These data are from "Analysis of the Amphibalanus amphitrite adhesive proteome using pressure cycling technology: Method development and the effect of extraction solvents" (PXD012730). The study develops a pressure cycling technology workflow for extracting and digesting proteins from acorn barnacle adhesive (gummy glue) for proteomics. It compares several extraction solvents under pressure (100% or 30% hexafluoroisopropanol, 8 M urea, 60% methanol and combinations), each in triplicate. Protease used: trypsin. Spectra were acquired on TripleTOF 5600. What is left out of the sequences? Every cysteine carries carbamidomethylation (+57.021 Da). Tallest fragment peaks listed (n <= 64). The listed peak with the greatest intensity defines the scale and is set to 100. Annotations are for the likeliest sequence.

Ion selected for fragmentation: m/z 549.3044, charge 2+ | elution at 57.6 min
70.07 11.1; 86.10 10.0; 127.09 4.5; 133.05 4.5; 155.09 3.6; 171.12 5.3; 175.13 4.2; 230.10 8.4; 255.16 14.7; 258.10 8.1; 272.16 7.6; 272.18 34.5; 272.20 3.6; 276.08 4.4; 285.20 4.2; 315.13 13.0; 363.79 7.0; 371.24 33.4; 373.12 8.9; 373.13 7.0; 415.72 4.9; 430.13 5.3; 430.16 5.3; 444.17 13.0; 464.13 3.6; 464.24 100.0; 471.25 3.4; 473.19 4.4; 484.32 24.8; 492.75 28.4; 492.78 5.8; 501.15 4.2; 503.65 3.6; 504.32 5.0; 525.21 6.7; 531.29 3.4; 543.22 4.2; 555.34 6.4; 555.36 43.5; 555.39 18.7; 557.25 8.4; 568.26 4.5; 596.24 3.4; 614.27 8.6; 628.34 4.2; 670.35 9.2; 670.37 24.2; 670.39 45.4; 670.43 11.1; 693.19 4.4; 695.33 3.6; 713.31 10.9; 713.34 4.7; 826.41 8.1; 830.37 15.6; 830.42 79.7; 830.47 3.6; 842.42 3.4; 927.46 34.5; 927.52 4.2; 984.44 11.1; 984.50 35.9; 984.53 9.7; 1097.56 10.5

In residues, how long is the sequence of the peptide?
Residues: 10.

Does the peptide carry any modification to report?
No, there is none to report.

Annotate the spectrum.
y8++ 464.24
y7 830.42
y6 670.39
y5 555.36
y9 984.50
y8 927.46
y3 371.24
y9++ 492.75
y4 484.32
int. PCD 373.12
b6 614.27
int. PCDAL 557.25
b8 826.41
y2 272.16
b5-H2O 525.21
b2 171.12
y7++ 415.72
b5 543.22
b6-H2O 596.24

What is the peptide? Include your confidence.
{"IGPCDALVPR": 0.99}

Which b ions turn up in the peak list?
b2, b5, b6 and b8.